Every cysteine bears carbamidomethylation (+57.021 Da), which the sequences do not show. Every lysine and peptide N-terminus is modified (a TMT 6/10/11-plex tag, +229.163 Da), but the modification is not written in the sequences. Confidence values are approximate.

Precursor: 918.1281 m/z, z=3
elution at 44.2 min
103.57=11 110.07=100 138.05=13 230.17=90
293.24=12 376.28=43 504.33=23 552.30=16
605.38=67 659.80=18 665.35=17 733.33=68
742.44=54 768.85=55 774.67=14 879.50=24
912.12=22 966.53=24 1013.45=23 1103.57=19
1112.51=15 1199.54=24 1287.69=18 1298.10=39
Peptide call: GNTYTCSVSHEALHSHHTQK
Conf.: 0.99
Mods: only the fixed ones
Calculated mass: 2751.3553 Da
Precursor mass error: +2.6 ppm
Explained intensity: 89%
Cleavages seen: 13 of 19
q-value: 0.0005
Residues whose order the peaks leave open: G1-Y4, T5-S7, H10-E11
Marked peaks:
376.28 → y1
504.33 → y2
605.38 → y3
742.44 → y4
879.50 → y5
966.53 → y6
1103.57 → y7
552.30 → y7^2
1287.69 → y9
665.35 → b4
1013.45 → b7
1112.51 → b8
1199.54 → b9
733.33 → b11^2
768.85 → b12^2
659.80 → b10-H2O^2
912.12 → p-H2O^3
110.07 → immonium H
230.17 → whole tag

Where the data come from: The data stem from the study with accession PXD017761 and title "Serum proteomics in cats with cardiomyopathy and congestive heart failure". Taxonomy: Felis catus. Sample conditions: material: serum. Protease: trypsin. Measured on Q Exactive.